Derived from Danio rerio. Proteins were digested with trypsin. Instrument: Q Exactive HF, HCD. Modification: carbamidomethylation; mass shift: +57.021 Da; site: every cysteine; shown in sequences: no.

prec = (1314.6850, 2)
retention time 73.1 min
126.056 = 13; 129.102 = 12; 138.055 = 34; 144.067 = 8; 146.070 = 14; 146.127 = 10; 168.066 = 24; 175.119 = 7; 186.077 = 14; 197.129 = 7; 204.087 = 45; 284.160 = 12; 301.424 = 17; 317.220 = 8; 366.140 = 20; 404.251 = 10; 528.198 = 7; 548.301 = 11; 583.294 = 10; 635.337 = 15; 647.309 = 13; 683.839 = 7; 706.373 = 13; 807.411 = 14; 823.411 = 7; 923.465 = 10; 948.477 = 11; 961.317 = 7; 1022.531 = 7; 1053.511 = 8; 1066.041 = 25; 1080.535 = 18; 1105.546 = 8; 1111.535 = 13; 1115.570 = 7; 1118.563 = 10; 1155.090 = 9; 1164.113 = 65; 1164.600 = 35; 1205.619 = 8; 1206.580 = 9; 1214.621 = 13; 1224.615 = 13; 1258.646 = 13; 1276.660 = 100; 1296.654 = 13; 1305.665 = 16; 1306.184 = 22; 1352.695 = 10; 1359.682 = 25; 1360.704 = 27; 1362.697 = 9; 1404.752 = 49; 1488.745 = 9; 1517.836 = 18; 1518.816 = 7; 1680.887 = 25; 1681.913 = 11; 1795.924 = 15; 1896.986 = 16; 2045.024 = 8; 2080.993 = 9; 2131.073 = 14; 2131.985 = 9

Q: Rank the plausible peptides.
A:
1. LSTPVSFTDYIKPVCLTASGSSLGK	0.99

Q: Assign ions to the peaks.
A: y1-H2O 129.102; internal-PV 197.129; b3-H2O 284.160; y3 317.220; y4 404.251; y6 548.301; y7 635.337; y8 706.373; y9 807.411; b9 948.477; y19++ 1022.531; y20++ 1066.041; y11 1080.535; b10 1111.535; y21++ 1115.570; y22-H2O++ 1155.090; y22++ 1164.113; y23-H2O++ 1205.619; b11-H2O 1206.580; y23++ 1214.621; b11 1224.615; y13-H2O 1258.646; y13 1276.660; prec-H2O++ 1305.665; prec-NH3++ 1306.184; b12 1352.695; y14 1404.752; y15 1517.836; y16 1680.887; y17 1795.924; y18 1896.986; y20 2131.073